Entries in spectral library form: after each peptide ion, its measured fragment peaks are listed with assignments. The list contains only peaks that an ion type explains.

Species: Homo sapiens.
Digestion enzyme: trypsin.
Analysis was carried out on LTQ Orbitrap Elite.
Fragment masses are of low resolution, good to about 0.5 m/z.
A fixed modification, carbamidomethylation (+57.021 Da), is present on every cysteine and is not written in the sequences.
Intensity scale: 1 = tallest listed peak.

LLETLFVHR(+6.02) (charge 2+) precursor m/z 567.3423
558.3, 1.00 = precursor-H2O 2+;
907.5, 0.76 = y(7);
454.4, 0.57 = y(7) 2+;
778.5, 0.52 = y(6);
677.4, 0.47 = y(5);
510.8, 0.43 = y(8) 2+;
417.3, 0.30 = y(3);
199.1, 0.29 = a(2);
908.5, 0.28 = y(7) isotope;
227.1, 0.28 = b(2);
318.2, 0.23 = y(2);
779.5, 0.21 = y(6) isotope;
678.4, 0.20 = y(5) isotope;
552.4, 0.19 = b(5)-H2O;
181.0, 0.17 = y(1);
457.3, 0.17 = b(4);
953.6, 0.11 = b(8);
356.2, 0.10 = b(3);
717.3, 0.09 = b(6);
699.4, 0.09 = b(6)-H2O;
389.7, 0.09 = y(6) 2+;
954.8, 0.08 = b(8) isotope;
301.3, 0.06 = y(2)-NH3;
798.6, 0.05 = b(7)-H2O;
328.2, 0.05 = a(3)
Confidence: almost certain

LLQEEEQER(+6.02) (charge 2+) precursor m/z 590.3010
477.1, 1.00 = y(7) 2+;
468.3, 0.77 = y(7)-H2O 2+;
825.4, 0.51 = y(6);
567.4, 0.45 = y(4);
953.4, 0.42 = y(7);
696.3, 0.35 = y(5);
534.0, 0.31 = y(8) 2+;
438.1, 0.18 = y(3);
826.4, 0.17 = y(6) isotope;
310.2, 0.17 = y(2);
484.4, 0.14 = b(4);
954.4, 0.14 = y(7) isotope;
199.2, 0.11 = a(2);
936.6, 0.11 = y(7)-NH3;
355.2, 0.10 = b(3);
227.1, 0.08 = b(2);
742.3, 0.07 = b(6);
937.7, 0.07 = y(7)-NH3 isotope;
935.3, 0.06 = y(7)-H2O;
999.5, 0.03 = b(8)
Confidence: almost certain